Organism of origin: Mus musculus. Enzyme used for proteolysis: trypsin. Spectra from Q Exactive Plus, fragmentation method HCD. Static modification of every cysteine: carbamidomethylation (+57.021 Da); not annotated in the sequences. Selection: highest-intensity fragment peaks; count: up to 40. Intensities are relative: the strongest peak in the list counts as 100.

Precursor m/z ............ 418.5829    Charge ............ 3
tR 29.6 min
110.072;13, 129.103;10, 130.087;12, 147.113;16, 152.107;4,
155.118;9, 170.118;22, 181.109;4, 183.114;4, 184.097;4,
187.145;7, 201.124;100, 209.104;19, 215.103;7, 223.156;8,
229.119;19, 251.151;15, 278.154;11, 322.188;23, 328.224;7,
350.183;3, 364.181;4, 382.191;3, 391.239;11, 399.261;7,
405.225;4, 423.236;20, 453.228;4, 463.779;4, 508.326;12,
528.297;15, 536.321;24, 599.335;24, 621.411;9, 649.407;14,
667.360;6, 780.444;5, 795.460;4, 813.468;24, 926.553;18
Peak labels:
110.072 immonium H
129.103 y1-H2O+
130.087 y1-NH3+
147.113 y1+
215.103 b2+
278.154 y2+
322.188 int(AHL)
382.191 int(HLM)
391.239 y3+
399.261 int(LK(hib)A)
423.236 int(K(hib)AH)
453.228 int(AHLM)
463.779 y7++
528.297 y4+
536.321 int(LK(hib)AH)
599.335 y5+
813.468 y6+
926.553 y7+
Leading candidate: VDILK(hib)AHLMK (90%)
Formula: C57H100N14O15S; Calculated monoisotopic mass: 1252.7213 Da; Error: +4.4 ppm; Explained intensity: 47%; Bonds covered: 8 of 9; From protein: Protein phosphatase 3 catalytic subunit alpha (Ppp3ca, P63328); Position in protein: 43-52; Protein's organism: Mus musculus